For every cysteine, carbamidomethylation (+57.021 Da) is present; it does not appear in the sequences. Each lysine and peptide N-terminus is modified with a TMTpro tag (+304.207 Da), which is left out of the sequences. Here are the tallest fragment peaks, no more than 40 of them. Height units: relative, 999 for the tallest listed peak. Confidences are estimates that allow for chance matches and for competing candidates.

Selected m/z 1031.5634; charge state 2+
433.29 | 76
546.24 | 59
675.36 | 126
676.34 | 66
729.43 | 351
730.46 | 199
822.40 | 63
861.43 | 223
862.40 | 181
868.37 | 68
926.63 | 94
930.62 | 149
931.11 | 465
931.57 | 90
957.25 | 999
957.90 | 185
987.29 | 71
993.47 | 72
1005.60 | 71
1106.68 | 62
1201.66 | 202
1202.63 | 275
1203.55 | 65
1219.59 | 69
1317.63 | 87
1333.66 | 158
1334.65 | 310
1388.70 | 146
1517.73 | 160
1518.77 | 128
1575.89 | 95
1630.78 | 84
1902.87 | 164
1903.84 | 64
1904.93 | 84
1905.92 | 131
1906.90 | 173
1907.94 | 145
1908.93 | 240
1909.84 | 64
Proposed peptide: GAIEADMLLDAIQELR (confidence 0.90)
PTMs: only the fixed ones | Theoretical neutral mass: 2061.1101 Da | Precursor mass error: +1.0 ppm | Matched intensity: 27% | Backbone bonds with an ion: 6 of 15 | Protein match: Division initiation protein (KY5_1114c, A0A291Q3E7) | Location: 162-177 | Species: Streptomyces formicae | Precursor neutral mass: 2061.112 Da
Annotated peaks: b2 = 433.29 | b3 = 546.24 | b4 = 675.36 | b4 M+1 = 676.34 | y6 = 729.43 | y6 M+1 = 730.46 | b6 = 861.43 | y10 = 1201.66 | b10 = 1333.66 | b12 = 1517.73 | b12 M+1 = 1518.77

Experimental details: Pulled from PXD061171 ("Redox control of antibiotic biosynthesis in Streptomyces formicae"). This one is from Streptomyces formicae. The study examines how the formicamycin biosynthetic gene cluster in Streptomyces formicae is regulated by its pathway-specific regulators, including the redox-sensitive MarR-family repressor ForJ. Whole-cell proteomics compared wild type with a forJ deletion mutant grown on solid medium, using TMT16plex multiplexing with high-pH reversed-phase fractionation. Experimental condition: material: whole-cell biomass; medium: SFM agar; time: 5 days growth. Proteolytic enzyme: trypsin. Tandem mass spectra were obtained on Orbitrap Eclipse by means of CID fragmentation. Expect fragment mass errors of up to 0.5 m/z.